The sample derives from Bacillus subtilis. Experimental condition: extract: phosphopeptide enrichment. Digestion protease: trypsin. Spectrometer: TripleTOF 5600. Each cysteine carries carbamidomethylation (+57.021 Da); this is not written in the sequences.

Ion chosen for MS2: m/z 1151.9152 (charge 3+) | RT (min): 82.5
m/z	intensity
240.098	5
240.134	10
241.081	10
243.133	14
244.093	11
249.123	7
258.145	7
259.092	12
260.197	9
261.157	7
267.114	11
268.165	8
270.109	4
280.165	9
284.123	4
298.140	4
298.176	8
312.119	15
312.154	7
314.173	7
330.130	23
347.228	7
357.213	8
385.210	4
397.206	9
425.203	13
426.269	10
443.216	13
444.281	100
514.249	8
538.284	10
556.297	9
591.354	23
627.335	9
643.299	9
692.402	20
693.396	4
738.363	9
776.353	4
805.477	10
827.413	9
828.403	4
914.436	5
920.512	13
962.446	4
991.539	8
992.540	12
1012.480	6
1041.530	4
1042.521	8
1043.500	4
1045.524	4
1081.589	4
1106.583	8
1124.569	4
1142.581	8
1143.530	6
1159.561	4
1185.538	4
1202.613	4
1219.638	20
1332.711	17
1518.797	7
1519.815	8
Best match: EEALLAEASEVLGSSSNTFSVLNNADITFPSIK
Estimated confidence: secure
Modifications: none
Molecular formula: C151H241N37O55
Calculated mass: 3452.7199 Da
Mass error: +1.1 ppm
Cleavages seen: 19 of 32
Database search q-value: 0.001
Protein's organism: Bacillus subtilis
Neutral mass: 3452.724 Da
Fragment assignments:
260.197	y2
347.228	y3
444.281	y4
591.354	y5
692.402	y6
805.477	y7
920.512	y8
991.539	y9
1219.638	y11
1332.711	y12
1518.797	y14
259.092	b2
330.130	b3
443.216	b4
556.297	b5
627.335	b6
827.413	b8
914.436	b9
1043.500	b10
426.269	y4-H2O
1202.613	y11-NH3
241.081	b2-H2O
312.119	b3-H2O
425.203	b4-H2O
538.284	b5-H2O
738.363	b7-H2O
1124.569	b11-H2O
240.134	int(LGS-H2O)
249.123	int(TF)
258.145	int(LGS)
280.165	int(PSI-H2O)
298.176	int(PSI)
314.173	int(EAL)
357.213	int(VLGS)
385.210	int(LAEA)